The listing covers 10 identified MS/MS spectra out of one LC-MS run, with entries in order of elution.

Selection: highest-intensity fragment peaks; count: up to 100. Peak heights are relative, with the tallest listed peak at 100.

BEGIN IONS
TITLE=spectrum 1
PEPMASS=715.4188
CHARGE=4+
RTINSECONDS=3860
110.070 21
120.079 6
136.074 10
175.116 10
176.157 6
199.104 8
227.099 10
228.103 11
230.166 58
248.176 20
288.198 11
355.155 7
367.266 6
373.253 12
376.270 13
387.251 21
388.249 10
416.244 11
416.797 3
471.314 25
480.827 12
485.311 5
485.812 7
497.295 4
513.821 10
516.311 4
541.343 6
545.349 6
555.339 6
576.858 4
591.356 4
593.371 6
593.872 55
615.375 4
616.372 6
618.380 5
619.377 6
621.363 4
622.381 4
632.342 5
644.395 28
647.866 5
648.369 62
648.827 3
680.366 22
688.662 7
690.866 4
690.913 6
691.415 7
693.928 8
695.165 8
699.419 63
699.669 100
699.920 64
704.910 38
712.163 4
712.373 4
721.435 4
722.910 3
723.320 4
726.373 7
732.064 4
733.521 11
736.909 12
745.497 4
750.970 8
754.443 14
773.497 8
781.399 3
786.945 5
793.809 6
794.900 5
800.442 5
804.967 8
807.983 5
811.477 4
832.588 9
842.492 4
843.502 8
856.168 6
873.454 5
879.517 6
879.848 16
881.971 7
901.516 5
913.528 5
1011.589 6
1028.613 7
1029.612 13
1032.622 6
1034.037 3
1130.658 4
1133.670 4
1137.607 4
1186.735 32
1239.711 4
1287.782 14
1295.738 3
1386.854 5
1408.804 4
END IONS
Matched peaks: 376.270 y1 +K[TMT6plex] | 733.521 y2 +K[TMT6plex] | 367.266 y2(2+) | 832.588 y3 +V | 416.797 y3(2+) | 480.827 y4(2+) +Q | 545.349 y5(2+) +E | 1186.735 y6 +P | 593.872 y6(2+) | 1287.782 y7 +T | 644.395 y7(2+) | 1386.854 y8 +V | 693.928 y8(2+) | 807.983 y10(2+) +DL | 843.502 y11(2+) +A | 416.244 b1 +[TMT6plex]-W | 773.497 b2 +K[TMT6plex] | 387.251 b2(2+) | 485.311 b4(2+) +PV | 513.821 b5(2+) +G | 680.366 b8(2+) +M[Oxidation]AD | 736.909 b9(2+) +L | 1295.738 b8-64 | 1408.804 b9-64 | 388.249 a1 | 745.497 a2 | 699.419 precursor-64(4+) | 355.155 PEQ internal | 811.477 PEQVK[TMT6plex] internal | 230.166 whole tag | 699.669 precursor-64(4+) iso1 | 699.920 precursor-64(4+) iso2
Assignment: [TMT6plex]-WK[TMT6plex]PVGM[Oxidation]ADLVTPEQVK[TMT6plex]K[TMT6plex]
Chance of being right: 0.99
Alternative assignments: none
Elemental formula: C120[13C]16H224N26[15N]4O33S | Residues the ladder does not order: P3-V4

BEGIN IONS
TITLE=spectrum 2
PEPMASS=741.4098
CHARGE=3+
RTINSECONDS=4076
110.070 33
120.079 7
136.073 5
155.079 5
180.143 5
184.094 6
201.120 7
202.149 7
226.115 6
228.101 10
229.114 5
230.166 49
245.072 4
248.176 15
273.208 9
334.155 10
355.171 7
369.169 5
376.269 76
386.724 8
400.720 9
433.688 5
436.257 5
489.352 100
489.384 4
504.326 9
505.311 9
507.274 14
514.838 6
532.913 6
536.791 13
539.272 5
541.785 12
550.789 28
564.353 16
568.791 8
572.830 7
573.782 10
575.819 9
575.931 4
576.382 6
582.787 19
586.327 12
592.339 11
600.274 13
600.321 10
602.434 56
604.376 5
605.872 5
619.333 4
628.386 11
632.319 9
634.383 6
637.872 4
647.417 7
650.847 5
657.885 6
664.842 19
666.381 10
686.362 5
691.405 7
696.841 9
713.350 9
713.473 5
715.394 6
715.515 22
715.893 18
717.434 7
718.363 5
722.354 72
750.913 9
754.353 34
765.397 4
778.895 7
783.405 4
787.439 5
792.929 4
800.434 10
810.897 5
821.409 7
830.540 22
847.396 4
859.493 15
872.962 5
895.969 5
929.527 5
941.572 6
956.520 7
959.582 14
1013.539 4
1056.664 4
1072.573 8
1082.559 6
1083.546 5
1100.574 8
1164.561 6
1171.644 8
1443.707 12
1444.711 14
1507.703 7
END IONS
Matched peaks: 376.269 y1 +K[TMT6plex] | 489.352 y2 +L | 602.434 y3 +I | 715.515 y4 +L | 830.540 y5 +D | 959.582 y6 +E | 539.272 b8(2+) | 1164.561 b9 +S | 582.787 b9(2+) | 632.319 b10(2+) +V | 696.841 b11(2+) +E | 1507.703 b12 +D | 754.353 b12(2+) | 810.897 b13(2+) +L | 941.572 y6-18 | 718.363 b4-17 | 800.434 b5-64 | 847.396 b5-17 | 956.520 b7-64 | 1013.539 b8-64 | 1100.574 b9-64 | 573.782 b9-18(2+) | 1443.707 b12-64 | 230.166 whole tag | 1444.711 b12-64 iso1
Assignment: [TMT6plex]-RTM[Oxidation]TEVGGSVEDLILK[TMT6plex]
Chance of being right: 0.99
Alternative assignments: none
Elemental formula: C90[13C]8H170N22[15N]2O31S | Residues the ladder does not order: R1-G8

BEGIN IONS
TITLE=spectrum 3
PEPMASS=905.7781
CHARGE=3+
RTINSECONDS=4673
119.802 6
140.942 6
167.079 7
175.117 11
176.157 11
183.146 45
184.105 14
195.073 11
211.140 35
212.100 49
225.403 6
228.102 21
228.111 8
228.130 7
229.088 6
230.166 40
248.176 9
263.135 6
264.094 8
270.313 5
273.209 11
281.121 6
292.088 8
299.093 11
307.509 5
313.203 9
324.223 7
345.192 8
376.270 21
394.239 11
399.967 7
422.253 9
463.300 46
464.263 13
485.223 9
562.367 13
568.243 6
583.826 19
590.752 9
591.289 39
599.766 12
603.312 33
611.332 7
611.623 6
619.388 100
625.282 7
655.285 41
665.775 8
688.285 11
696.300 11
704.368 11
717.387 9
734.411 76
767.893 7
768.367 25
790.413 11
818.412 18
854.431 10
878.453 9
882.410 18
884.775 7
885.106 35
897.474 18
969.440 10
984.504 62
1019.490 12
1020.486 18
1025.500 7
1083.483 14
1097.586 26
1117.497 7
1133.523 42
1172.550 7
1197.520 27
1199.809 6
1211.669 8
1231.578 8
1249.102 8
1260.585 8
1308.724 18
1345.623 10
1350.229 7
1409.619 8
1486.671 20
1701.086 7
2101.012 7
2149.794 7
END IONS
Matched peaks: 376.270 y1 +K[TMT6plex] | 463.300 y2 +S | 562.367 y3 +V | 619.388 y4 +G | 734.411 y5 +D | 897.474 y6 +Y | 984.504 y7 +S | 1097.586 y8 +I | 655.285 b3 +[TMT6plex]-M[Oxidation]YD | 768.367 b4 +L | 882.410 b5 +N | 969.440 b6 +S | 1083.483 b7 +N | 1197.520 b8 +N | 717.387 y5-17 | 591.289 b3-64 | 704.368 b4-64 | 818.412 b5-64 | 1133.523 b8-64 | 324.223 PII internal | 230.166 whole tag
Assignment: [TMT6plex]-M[Oxidation]YDLNSNNPNPIISYDGVSK[TMT6plex]
Chance of being right: 0.99
Alternative assignments: none
Elemental formula: C113[13C]8H189N27[15N]2O39S | Residues the ladder does not order: M1-D3, P9-I12

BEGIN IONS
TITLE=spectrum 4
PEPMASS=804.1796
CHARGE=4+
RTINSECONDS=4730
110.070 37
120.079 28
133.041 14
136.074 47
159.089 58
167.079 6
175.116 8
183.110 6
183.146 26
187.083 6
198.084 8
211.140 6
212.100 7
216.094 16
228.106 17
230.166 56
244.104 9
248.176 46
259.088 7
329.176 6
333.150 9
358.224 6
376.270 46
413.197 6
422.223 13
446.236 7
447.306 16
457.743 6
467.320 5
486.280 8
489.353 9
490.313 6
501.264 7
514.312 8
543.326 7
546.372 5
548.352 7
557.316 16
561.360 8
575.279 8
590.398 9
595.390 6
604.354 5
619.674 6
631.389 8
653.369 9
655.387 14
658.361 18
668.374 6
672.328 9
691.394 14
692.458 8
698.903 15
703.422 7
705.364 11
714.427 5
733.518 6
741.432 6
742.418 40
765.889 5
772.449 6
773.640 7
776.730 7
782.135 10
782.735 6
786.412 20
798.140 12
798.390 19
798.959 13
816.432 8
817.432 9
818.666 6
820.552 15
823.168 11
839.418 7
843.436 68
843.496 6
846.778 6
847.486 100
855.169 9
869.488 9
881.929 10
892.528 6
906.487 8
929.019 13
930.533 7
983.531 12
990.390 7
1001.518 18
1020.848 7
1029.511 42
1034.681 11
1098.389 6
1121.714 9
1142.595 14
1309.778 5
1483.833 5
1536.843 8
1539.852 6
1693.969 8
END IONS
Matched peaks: 376.270 y1 +K[TMT6plex] | 733.518 y2 +K[TMT6plex] | 820.552 y3 +S | 467.320 y4(2+) +I | 1034.681 y5 +T | 1121.714 y6 +S | 561.360 y6(2+) | 1309.778 y8 +GM | 655.387 y8(2+) | 698.903 y9(2+) +S | 1483.833 y10 +S | 742.418 y10(2+) | 798.959 y11(2+) +L | 1693.969 y12 +P | 847.486 y12(2+) | 929.019 y13(2+) +Y | 619.674 y13(3+) | 653.369 y14(3+) +T | 358.224 b1 +[TMT6plex]-Q | 486.280 b2 +Q | 557.316 b3 +A | 658.361 b4 +T | 786.412 b5 +Q | 843.436 b6 +G | 1029.511 b7 +W | 1142.595 b8 +I | 1001.518 a7 | 183.146 PL-28 internal | 198.084 NT-18 internal | 211.140 PL internal | 216.094 NT internal | 244.104 GW internal | 329.176 INT internal | 136.074 imm(Y) | 159.089 imm(W) | 230.166 whole tag
Assignment: [TMT6plex]-QQATQGWINTYPLSSGMSTISK[TMT6plex]K[TMT6plex]
Chance of being right: 0.99
Alternative assignments: none
Elemental formula: C134[13C]12H236N33[15N]3O42S | Residues the ladder does not order: G16-M17

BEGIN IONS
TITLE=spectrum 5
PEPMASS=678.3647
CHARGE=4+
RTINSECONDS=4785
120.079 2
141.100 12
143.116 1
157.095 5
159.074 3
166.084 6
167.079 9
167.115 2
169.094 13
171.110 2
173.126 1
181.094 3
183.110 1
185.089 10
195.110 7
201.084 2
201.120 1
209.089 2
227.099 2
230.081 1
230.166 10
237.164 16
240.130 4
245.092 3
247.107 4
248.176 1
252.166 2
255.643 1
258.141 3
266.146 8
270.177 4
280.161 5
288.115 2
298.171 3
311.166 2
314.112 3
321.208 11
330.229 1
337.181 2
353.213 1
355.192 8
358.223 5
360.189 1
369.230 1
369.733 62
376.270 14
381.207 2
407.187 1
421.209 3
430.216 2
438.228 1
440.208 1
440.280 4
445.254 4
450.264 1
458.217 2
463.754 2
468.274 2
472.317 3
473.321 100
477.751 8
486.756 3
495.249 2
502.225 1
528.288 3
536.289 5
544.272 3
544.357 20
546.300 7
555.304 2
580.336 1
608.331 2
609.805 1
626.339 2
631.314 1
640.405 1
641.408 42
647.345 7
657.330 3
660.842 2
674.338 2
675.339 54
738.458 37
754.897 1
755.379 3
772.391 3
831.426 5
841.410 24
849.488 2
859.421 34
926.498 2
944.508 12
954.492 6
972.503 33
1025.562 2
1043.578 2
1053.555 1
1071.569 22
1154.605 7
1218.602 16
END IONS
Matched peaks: 376.270 y1 +K[TMT6plex] | 473.321 y2 +P | 237.164 y2(2+) | 544.357 y3 +A | 641.408 y4 +P | 321.208 y4(2+) | 738.458 y5 +P | 369.733 y5(2+) | 1025.562 y8 +SAE | 358.223 b1 +[TMT6plex]-Q | 445.254 b2 +S | 546.300 b3 +T | 675.339 b4 +E | 772.391 b5 +P | 859.421 b6 +S | 972.503 b7 +I | 1071.569 b8 +V | 1218.602 b9 +M[Oxidation] | 849.488 y6-18 | 528.288 b3-18 | 657.330 b4-18 | 841.410 b6-18 | 954.492 b7-18 | 1053.555 b8-18 | 1154.605 b9-64 | 330.229 a1 | 647.345 a4 | 831.426 a6 | 944.508 a7 | 1043.578 a8 | 141.100 PA-28 internal | 143.116 IG-28 internal | 157.095 PS-28 internal | 159.074 SA internal | 167.079 PS-18 internal | 167.115 PP-28 internal | 169.094 PA internal | 171.110 IG internal | 173.126 SI-28 internal | 183.110 SI-18 internal | 185.089 PS internal | 195.110 PP internal | 201.084 AE internal | 201.120 SI internal | 209.089 EP-18 internal | 227.099 EP internal | 240.130 SIG-18 internal | 245.092 M[Oxidation]P internal | 247.107 VM[Oxidation] internal | 258.141 SIG internal | 266.146 PPA internal | 280.161 PSI-18 internal | 288.115 SAE internal | 298.171 PSI internal | 355.192 PSIG internal | 360.189 IVM[Oxidation] internal | 468.274 PSIGL internal | 544.272 PSIVM[Oxidation] internal | 555.304 PSIGLS internal | 230.166 whole tag
Assignment: [TMT6plex]-QSTEPSIVM[Oxidation]PSIGLSAEPPAPK[TMT6plex]
Chance of being right: 0.99
Alternative assignments: none
Elemental formula: C114[13C]8H202N26[15N]2O38S | Residues the ladder does not order: P10-L14, S15-E17

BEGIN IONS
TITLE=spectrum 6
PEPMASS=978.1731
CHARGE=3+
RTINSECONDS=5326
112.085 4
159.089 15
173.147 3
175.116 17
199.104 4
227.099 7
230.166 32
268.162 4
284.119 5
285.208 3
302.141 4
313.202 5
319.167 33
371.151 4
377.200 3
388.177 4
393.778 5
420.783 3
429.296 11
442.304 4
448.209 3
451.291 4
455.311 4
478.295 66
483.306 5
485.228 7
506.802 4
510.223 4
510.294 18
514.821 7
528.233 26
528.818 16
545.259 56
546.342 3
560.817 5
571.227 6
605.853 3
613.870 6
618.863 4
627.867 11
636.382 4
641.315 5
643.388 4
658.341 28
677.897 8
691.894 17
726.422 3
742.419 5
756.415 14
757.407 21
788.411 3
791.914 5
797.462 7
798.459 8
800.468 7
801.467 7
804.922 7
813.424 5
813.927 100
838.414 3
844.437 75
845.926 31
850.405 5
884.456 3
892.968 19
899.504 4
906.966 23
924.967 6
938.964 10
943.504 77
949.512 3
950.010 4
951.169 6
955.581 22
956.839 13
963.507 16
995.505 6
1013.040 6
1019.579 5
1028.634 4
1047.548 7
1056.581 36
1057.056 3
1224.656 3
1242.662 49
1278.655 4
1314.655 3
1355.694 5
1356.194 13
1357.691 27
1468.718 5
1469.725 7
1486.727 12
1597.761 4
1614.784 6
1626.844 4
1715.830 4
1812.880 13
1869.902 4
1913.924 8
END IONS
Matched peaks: 175.116 y1 +R | 319.167 y3 +GS | 448.209 y4 +E | 545.259 y5 +P | 658.341 y6 +L | 757.407 y7 +V | 844.437 y8 +S | 943.504 y9 +V | 1056.581 y10 +L | 1242.662 y11 +W | 1357.691 y12 +D | 1486.727 y13 +E | 1614.784 y14 +Q | 1715.830 y15 +T | 1812.880 y16 +P | 1913.924 y17 +T | 1278.655 y21(2+) | 377.200 b1 +[TMT6plex]-M[Oxidation] | 1019.579 b5 | 510.294 b5(2+) | 560.817 b6(2+) +T | 788.411 b10(2+) | 845.926 b11(2+) +D | 938.964 b12(2+) +W | 995.505 b13(2+) +L | 302.141 y3-17 | 528.233 y5-17 | 641.315 y6-17 | 1224.656 y11-18 | 1468.718 y13-18 | 1597.761 y14-17 | 483.306 b3-64 | 955.581 b5-64 | 1626.844 b11-64 | 956.839 precursor-64(3+) | 199.104 TP internal | 227.099 PE internal | 284.119 PEG internal | 371.151 PEGS internal | 571.227 PTQED internal | 643.388 GLK[TMT6plex]D internal | 112.085 imm(R-17) | 159.089 imm(W) | 230.166 whole tag | 1469.725 y13-18 iso1
Assignment: [TMT6plex]-M[Oxidation]GLK[TMT6plex]DTPTQEDWLVSVLPEGSR
Chance of being right: 0.99
Alternative assignments: none
Elemental formula: C123[13C]8H212N30[15N]2O41S | Residues the ladder does not order: G2-D5, G20-S21

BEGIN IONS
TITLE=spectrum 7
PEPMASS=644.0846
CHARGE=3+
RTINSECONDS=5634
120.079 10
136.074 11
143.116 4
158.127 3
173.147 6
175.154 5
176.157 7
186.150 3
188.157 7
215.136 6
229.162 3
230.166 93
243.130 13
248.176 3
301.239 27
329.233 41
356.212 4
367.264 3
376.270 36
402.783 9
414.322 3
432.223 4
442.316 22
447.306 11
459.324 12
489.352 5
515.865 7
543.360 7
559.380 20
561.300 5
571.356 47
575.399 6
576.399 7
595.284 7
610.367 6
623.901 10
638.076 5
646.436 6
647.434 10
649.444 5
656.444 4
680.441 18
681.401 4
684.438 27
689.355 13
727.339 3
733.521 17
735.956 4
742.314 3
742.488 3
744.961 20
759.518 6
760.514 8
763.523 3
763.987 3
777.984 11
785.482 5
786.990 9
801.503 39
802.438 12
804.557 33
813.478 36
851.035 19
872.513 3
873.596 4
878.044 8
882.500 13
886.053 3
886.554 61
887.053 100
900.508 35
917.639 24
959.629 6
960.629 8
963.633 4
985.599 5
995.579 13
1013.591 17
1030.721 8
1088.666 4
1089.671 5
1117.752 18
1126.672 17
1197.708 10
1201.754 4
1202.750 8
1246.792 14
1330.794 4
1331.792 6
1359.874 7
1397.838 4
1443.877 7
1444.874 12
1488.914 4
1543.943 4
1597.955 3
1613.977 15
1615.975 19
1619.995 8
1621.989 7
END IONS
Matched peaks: 376.270 y1 +K[TMT6plex] | 733.521 y2 +K[TMT6plex] | 367.264 y2(2+) | 804.557 y3 +A | 402.783 y3(2+) | 917.639 y4 +L | 459.324 y4(2+) | 1030.721 y5 +L | 515.865 y5(2+) | 1117.752 y6 +S | 559.380 y6(2+) | 1246.792 y7 +E | 623.901 y7(2+) | 1359.874 y8 +L | 680.441 y8(2+) | 1488.914 y9 +E | 744.961 y9(2+) | 801.503 y10(2+) +L | 329.233 b1 +[TMT6plex]-V | 442.316 b2 +L | 571.356 b3 +E | 684.438 b4 +L | 813.478 b5 +E | 900.508 b6 +S | 1013.591 b7 +L | 1126.672 b8 +L | 1197.708 b9 +A | 777.984 b10(2+) +K[TMT6plex] | 735.956 y9-18(2+) | 882.500 b6-18 | 995.579 b7-18 | 301.239 a1 | 414.322 a2 | 543.360 a3 | 656.444 a4 | 785.482 a5 | 872.513 a6 | 985.599 a7 | 638.076 precursor-18(3+) | 215.136 LE-28 internal | 243.130 LE internal | 356.212 LEL internal | 230.166 whole tag
Assignment: [TMT6plex]-VLELESLLAK[TMT6plex]K[TMT6plex]
Chance of being right: 0.90
Alternative assignments: none
Elemental formula: C81[13C]12H163N16[15N]3O23 | Residues the ladder does not order: none

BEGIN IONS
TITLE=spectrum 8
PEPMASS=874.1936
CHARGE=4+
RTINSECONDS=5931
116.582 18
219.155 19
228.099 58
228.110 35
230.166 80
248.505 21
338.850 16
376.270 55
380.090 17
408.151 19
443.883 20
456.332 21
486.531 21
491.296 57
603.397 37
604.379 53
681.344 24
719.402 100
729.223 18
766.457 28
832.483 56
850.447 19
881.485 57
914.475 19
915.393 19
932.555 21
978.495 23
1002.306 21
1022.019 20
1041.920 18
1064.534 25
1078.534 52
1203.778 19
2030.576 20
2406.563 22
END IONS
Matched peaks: 376.270 y1 +K[TMT6plex] | 491.296 y2 +D | 604.379 y3 +I | 719.402 y4 +D | 832.483 y5 +L | 456.332 b2 +[TMT6plex]-IL | 603.397 b3 +F | 766.457 b4 +Y | 881.485 b5 +D | 1078.534 b14(2+) | 408.151 PYM[Oxidation] internal | 230.166 whole tag
Assignment: [TMT6plex]-ILFYDSEQDK[TMT6plex]EQSNPYM[Oxidation]VLDIDK[TMT6plex]
Chance of being right: 0.90
Alternative assignments: none
Elemental formula: C148[13C]12H248N31[15N]3O50S | Residues the ladder does not order: I1-L2, S6-N14, P15-V18

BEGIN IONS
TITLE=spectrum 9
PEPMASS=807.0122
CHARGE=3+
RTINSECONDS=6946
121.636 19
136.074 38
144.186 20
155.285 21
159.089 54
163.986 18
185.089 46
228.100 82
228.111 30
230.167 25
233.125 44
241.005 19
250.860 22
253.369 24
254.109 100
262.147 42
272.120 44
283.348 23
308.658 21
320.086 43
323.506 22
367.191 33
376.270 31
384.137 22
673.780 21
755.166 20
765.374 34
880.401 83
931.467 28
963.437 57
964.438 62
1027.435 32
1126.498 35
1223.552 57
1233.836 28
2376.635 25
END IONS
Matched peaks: 262.147 y2 +SR | 765.374 y6 | 880.401 y7 +D | 1027.435 y8 +M[Oxidation] | 185.089 b2 +[Acetyl]-AA | 272.120 b3 +S | 963.437 y8-64 | 1126.498 y9-64 | 1223.552 y10-64 | 254.109 b3-18 | 367.191 b4-18 | 320.086 M[Oxidation]GD internal | 136.074 imm(Y) | 159.089 imm(W) | 964.438 y8-64 iso1
Assignment: [Acetyl]-AASLWM[Oxidation]GDLEPYM[Oxidation]DENFISR
Chance of being right: 0.90
Alternative assignments: none
Elemental formula: C106H155N25O36S2 | Residues the ladder does not order: A1-A2, L4-Y12, E15-I18, S19-R20

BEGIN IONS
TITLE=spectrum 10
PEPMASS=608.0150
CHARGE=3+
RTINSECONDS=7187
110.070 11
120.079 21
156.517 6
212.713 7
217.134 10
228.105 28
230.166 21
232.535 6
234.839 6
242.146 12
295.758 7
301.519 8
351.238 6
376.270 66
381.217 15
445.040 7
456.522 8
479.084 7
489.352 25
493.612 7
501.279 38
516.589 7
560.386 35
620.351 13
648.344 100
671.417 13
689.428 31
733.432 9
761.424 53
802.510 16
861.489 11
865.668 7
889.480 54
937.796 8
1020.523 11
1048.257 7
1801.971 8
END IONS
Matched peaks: 376.270 y1 +K[TMT6plex] | 489.352 y2 +I | 560.386 y3 +A | 689.428 y4 +E | 802.510 y5 +L | 761.424 y11(2+) | 501.279 b3 +[TMT6plex]-AAE | 648.344 b4 +F | 889.480 b6 +LQ | 1020.523 b7 +M | 671.417 y4-18 | 620.351 a4 | 861.489 a6 | 242.146 LQ internal | 120.079 imm(F) | 230.166 whole tag
Assignment: [TMT6plex]-AAEFLQMLEAIK[TMT6plex]
Chance of being right: 0.99
Alternative assignments: none
Elemental formula: C78[13C]8H142N16[15N]2O22S | Residues the ladder does not order: A2-E3, L5-Q6

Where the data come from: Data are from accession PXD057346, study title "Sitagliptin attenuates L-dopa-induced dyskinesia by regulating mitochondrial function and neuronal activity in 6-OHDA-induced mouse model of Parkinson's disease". Taxonomy: Mus musculus. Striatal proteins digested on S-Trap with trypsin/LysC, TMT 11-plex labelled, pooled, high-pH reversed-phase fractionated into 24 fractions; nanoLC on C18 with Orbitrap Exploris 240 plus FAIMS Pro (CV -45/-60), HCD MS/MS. Sample conditions: run type: fraction series; material: striatum; mixed conditions: vehicle + L-dopa and sitagliptin + L-dopa; fraction: fraction 03. Digestion protease: trypsin. Instrument and fragmentation method: Orbitrap Exploris 240, HCD.